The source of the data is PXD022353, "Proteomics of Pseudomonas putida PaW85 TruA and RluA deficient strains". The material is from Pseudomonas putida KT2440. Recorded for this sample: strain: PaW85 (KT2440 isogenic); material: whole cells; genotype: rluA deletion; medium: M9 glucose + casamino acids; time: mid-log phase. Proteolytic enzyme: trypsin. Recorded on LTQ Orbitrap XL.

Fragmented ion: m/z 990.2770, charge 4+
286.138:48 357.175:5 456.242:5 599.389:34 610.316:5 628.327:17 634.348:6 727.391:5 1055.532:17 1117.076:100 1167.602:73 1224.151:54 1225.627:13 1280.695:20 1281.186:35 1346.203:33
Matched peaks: y5 at 599.389 | y19++ at 1117.076 | y20++ +T at 1167.602 | y21++ +L at 1224.151 | y22++ +I at 1280.695 | y23++ +M at 1346.203 | b3 +VAD at 286.138 | b5 +VA at 456.242 | b7 +TA at 628.327 | b8 +V at 727.391 | b12 at 1055.532 | b7-H2O at 610.316 | internal NEI at 357.175 | y22++ 13C at 1281.186
Suggested sequence: VADVATAVAAADLVMILTPDEFQGALYKNEIEPNIKK (confidence 90%)
Mods: none
Calculated monoisotopic mass: 3957.0809 Da
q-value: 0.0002
Protein match: Ketol-acid reductoisomerase (NADP(+)) (ilvC, Q88DZ0)
Organism: Pseudomonas putida
Neutral mass: 3957.079 Da
Residues the ladder does not order: V1-D3, V4-A5, T6-A7, A9-D12, L13-V14, P19-E32, P33-K37